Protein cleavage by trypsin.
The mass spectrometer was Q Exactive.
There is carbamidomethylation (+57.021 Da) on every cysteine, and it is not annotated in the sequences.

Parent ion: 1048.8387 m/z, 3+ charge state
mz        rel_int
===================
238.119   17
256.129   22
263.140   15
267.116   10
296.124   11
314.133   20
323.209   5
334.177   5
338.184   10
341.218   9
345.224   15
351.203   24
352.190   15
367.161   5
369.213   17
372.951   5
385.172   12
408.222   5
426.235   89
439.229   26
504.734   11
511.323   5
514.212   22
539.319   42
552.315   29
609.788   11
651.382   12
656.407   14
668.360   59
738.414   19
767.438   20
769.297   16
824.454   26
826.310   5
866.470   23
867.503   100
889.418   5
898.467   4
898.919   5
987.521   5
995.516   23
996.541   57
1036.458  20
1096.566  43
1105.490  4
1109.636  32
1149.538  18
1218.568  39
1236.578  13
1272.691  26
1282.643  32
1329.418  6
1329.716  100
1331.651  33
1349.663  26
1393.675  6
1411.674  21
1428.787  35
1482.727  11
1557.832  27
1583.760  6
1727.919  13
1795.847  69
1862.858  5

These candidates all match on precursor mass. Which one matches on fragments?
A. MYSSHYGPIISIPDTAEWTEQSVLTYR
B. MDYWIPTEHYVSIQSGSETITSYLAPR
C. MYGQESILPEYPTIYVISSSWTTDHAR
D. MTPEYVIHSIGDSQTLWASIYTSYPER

A
Matched ions (b and y): 20 for A, 1 for B, 0 for C and 0 for D.

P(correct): 99%
Labelled peaks: 1795.847 y15; 1096.566 y9; 1218.568 b11-H2O; 1331.651 b12-H2O; 1282.643 y10; 552.315 y4; 1349.663 b12; 439.229 y3; 866.470 y7; 995.516 y8; 514.212 internal PDTAE; 1411.674 y11; 314.133 internal PDT; 1036.458 b9; 738.414 y6; 1149.538 b10; 769.297 b6; 1236.578 b11; 651.382 y5; 385.172 internal PDTA; 296.124 internal PDT-H2O; 609.788 b11-H2O 2+; 1482.727 y12; 338.184 y2; 267.116 a2; 1583.760 y13; 1393.675 y11-H2O; 1862.858 b17; 889.418 y15-H2O 2+; 826.310 b7